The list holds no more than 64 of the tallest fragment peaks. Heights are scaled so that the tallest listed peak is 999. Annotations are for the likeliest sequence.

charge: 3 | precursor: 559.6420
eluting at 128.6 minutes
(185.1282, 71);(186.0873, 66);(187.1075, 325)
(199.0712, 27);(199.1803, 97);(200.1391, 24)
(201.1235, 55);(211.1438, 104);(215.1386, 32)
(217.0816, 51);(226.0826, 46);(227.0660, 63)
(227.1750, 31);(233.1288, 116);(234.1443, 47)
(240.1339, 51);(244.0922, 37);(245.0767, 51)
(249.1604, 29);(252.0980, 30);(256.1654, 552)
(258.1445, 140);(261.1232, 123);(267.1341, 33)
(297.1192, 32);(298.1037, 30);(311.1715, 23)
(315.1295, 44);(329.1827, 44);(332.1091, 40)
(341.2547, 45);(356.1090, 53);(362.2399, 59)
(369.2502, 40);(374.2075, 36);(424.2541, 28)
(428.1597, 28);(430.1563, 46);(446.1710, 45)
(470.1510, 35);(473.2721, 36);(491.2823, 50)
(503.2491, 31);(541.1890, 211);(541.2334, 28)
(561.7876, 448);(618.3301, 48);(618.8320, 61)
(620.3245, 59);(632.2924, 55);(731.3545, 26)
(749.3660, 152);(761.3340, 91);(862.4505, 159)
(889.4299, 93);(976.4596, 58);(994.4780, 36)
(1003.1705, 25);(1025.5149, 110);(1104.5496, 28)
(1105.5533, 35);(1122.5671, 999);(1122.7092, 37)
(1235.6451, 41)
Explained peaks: 185.1282 [AL internal], 187.1075 [b2], 199.1803 [LI-CO internal], 211.1438 [IP internal], 227.1750 [LI internal], 233.1288 [PY-CO internal], 234.1443 [y2], 240.1339 [b3-H2O], 256.1654 [AAL internal], 258.1445 [b3], 261.1232 [PY internal], 311.1715 [b4-H2O], 329.1827 [b4], 362.2399 [y3], 369.2502 [AALI internal], 374.2075 [IPY internal], 424.2541 [b5-H2O], 473.2721 [y4-H2O], 491.2823 [y4], 503.2491 [PYIE internal], 561.7876 [y9++], 618.3301 [y10++], 618.8320 [y10++ isotope], 620.3245 [y5], 632.2924 [PYIEE internal], 731.3545 [y6-H2O], 749.3660 [y6], 761.3340 [PYIEEE internal], 862.4505 [y7], 1025.5149 [y8], 1104.5496 [y9-H2O], 1105.5533 [y9-H2O isotope], 1122.5671 [y9], 1235.6451 [y10]
Peptide: SVAALIPYIEEEKSK
Estimated probability: 99%
Chemical formula: C76H125N17O25
Explained intensity: 75%
Backbone bonds with an ion: 12 of 14
From protein: Methionine synthase (metH, Q8KBD1)
Protein positions: 724-738
Observed mass: 1675.904 Da

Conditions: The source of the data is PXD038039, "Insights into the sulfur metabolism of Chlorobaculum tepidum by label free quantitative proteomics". organism=Chlorobaculum tepidum TLS. The peptides result from digestion with trypsin. Acquired with HCD fragmentation.